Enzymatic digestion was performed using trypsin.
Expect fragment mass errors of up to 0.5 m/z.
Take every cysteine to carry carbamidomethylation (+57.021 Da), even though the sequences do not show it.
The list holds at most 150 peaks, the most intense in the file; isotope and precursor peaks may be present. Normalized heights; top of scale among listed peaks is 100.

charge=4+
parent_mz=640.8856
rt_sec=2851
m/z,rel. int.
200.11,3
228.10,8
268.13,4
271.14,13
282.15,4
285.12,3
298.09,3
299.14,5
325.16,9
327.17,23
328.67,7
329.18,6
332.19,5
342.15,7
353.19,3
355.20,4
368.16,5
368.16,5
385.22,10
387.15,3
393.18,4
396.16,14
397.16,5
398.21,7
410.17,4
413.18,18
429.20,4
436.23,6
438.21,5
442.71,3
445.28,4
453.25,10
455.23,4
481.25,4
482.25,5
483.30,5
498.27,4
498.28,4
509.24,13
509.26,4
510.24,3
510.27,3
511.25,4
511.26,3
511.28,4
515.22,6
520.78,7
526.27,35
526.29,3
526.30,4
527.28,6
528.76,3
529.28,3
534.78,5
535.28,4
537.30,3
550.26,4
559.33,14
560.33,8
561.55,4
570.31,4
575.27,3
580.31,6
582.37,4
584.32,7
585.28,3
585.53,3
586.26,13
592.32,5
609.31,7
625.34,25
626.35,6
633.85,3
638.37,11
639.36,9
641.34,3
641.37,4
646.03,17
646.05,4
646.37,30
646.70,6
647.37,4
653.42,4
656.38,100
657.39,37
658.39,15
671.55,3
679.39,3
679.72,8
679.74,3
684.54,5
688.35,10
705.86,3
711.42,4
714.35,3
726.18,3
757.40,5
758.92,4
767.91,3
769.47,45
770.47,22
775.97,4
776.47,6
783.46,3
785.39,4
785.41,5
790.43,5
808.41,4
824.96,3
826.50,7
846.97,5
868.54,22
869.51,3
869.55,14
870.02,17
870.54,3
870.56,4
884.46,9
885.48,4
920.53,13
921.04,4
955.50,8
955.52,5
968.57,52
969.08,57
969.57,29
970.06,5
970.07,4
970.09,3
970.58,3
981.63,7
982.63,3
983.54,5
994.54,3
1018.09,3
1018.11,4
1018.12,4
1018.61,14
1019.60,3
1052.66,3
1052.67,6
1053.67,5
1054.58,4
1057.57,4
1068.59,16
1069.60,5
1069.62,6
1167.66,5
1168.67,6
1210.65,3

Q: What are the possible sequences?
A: AGAVNIVPTSTGAAKAVALVLPNLKGK 0.99

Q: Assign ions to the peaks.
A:
m/z 656.38: y6
m/z 969.08: y20++
m/z 769.47: y7
m/z 657.39: y6 13C
m/z 526.27: b6
m/z 646.37: y20+++
m/z 625.34: b7
m/z 868.54: y8
m/z 770.47: y7 13C
m/z 413.18: b5
m/z 870.02: y18++
m/z 1068.59: b12
m/z 396.16: b5-NH3
m/z 1018.61: y21++
m/z 559.33: y5
m/z 509.24: b6-NH3
m/z 271.14: a4
m/z 920.53: y19++
m/z 638.37: y6-H2O
m/z 385.22: a5 or y7++
m/z 981.63: y9
m/z 626.35: b7 13C
m/z 1052.67: y10
m/z 397.16: b5-NH3 13C
m/z 299.14: b4
m/z 332.19: y3
m/z 1069.60: b12 13C
m/z 1053.67: y10 13C
m/z 445.28: y4
m/z 1210.65: b14
m/z 200.11: b3
m/z 982.63: y9 13C

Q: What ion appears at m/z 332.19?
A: The peak at m/z 332.19 is the ion y3, which here means the last 3 residues (KGK), charge 1+.

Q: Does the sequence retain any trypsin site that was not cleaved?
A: Yes: after K15 and K25 (2 in all).

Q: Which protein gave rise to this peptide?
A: Glyceraldehyde-3-phosphate dehydrogenase (A0A0S3IUP6), residues 326 to 352; it is shared, with other genes numbering 1.